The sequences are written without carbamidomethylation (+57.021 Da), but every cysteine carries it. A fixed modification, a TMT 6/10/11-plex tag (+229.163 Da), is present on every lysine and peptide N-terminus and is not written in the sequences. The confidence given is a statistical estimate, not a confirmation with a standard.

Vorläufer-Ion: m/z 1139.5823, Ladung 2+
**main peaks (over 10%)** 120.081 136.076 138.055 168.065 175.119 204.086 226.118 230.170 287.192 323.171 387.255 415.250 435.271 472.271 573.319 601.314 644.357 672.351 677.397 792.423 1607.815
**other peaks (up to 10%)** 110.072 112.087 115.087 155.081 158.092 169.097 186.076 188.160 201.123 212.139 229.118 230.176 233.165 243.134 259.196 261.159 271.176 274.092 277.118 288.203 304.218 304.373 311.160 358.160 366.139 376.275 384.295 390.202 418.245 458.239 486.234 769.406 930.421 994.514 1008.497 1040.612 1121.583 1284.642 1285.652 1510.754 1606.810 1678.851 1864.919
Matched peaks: 175.12 y1+ +R, 288.20 y2+ +L, 435.27 y3+ +F, 677.40 y5+ +LE, 792.42 y6+ +D, 1008.50 y8+ +TD, 1121.58 y9+ +L, 1284.64 y10+ +Y, 1606.81 y13+ +PPQ, 287.19 b1+ +G, 415.25 b2+ +Q, 472.27 b3+ +G, 601.31 b4+ +E, 672.35 b5+ +A, 769.41 b6+ +P, 994.51 b8+ +PQ, 158.09 y1-NH3+, 271.18 y2-NH3+, 418.25 y3-NH3+, 259.20 a1+, 387.26 a2+, 573.32 a4+, 644.36 a5+, 169.10 internal AP, 201.12 internal DL-CO, 226.12 internal PQ, 229.12 internal DL, 233.17 internal FL-CO, 243.13 internal LE, 261.16 internal FL, 277.12 internal EF, 323.17 internal PPQ, 358.16 internal DLE, 390.20 internal LEF, 486.23 internal PPQY, 112.09 imm(R-NH3), 120.08 imm(F), 136.08 imm(Y), 230.17 tag ion, 1285.65 y10+ M+1
Best match: GQGEAPPQYLTDDLEFLR
Reliability: 99%
Chemical formula: C99[13C]4H157N24[15N]O33
Calculated mass: 2277.1480 Da
Mass error: +0.9 ppm
Share of listed intensity explained: 76%
Taxon: Homo sapiens
Neutral mass: 2277.150 Da

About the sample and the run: Taxonomy: Homo sapiens. Sample details: run type: fraction series; material: cells; fraction: 2. Proteolytic enzyme: trypsin. For these measurements the instrument was Q Exactive HF and fragmentation was done by HCD.